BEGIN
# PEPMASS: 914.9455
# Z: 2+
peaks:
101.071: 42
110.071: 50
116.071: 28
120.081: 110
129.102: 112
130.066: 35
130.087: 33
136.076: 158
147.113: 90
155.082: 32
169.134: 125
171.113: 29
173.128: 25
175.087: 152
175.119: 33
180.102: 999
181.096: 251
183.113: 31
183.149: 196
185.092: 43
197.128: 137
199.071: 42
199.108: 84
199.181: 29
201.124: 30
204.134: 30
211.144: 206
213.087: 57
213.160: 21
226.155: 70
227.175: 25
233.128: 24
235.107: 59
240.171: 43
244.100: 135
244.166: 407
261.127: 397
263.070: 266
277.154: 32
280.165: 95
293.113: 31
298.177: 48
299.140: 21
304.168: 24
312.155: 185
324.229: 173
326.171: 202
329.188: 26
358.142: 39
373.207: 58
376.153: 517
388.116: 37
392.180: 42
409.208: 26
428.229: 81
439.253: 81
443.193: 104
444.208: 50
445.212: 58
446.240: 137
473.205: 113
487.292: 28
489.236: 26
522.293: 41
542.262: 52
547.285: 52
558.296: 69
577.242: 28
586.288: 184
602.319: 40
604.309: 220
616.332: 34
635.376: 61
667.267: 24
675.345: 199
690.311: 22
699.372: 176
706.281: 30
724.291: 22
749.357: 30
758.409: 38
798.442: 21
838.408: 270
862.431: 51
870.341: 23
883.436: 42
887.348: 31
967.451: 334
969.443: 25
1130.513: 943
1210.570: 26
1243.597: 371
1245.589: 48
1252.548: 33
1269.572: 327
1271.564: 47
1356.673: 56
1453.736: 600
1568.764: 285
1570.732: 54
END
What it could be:
#1 LM(ox)DPLLYEYAGTW(ox)PK (probable, 90%)
Mods: oxidation on M2 and oxidation on W13
Molecular formula: C86H125N17O25S
Error: +0.6 ppm
Intensity explained: 68%
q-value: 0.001
Precursor neutral mass: 1827.876 Da
Peak assignments: y1-H2O 129.102; y1-NH3 130.087; Imm-Y 136.076; y1 147.113; int(PL-CO) 183.149; int(DP-CO) 185.092; b2-CH4SO 197.128; int(LL-CO) 199.181; int(PL) 211.144; int(DP) 213.087; y2-H2O 226.155; int(LL) 227.175; int(YA) 235.107; y2 244.166; b2 261.127; int(M(ox)D) 263.070; int(LY) 277.154; int(YE) 293.113; b3-CH4SO 312.155; int(PLL) 324.229; int(DPL) 326.171; b3-H2O 358.142; b3 376.153; b4-CH4SO 409.208; y3-H2O 428.229; int(DPLL) 439.253; a4 445.212; y3 446.240; b4 473.205; int(PLLY) 487.292; b5-CH4SO 522.293; y4 547.285; a5 558.296; b5 586.288; y5 604.309; int(PLLYE) 616.332; b6-CH4SO 635.376; y6 675.345; b6 699.372; b7-CH4SO 798.442; y7 838.408; b7 862.431; y8 967.451; y9 1130.513; y10 1243.597; y11 1356.673; y12 1453.736; y13 1568.764

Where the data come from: The sample was sourced from Danio rerio. Sample details: material: larval heads. Digestion enzyme: trypsin. Spectrometer: Q Exactive. Where isotope peaks gave a fragment's charge, it was converted to its singly charged m/z.